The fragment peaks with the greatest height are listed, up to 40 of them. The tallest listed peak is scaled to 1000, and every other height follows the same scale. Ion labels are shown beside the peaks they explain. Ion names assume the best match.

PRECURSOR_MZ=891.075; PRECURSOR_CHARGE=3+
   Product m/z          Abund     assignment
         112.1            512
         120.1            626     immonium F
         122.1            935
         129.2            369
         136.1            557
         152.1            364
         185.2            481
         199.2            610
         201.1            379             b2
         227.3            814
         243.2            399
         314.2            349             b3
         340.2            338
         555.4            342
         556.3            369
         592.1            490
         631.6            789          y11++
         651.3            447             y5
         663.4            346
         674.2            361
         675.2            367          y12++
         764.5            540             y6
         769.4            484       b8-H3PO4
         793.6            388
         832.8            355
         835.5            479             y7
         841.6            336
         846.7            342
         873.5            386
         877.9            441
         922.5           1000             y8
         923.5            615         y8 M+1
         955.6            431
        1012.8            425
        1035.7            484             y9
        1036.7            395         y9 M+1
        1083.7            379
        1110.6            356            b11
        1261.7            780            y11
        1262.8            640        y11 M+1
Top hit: LSLES[+79.9663]EGAGEGAAASPELSALEEAFR (80%); LSLESEGAGEGAAAS[+79.9663]PELSALEEAFR (15%)
Positional isomers that this scan does not fully resolve.

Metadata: The sample was taken from Homo sapiens. The sample: material: formalin-fixed paraffin-embedded brain tissue; clinical group: normal brain. The data come from Orbitrap Fusion Lumos. Low-resolution MS/MS; allow 0.5 m/z on fragment masses.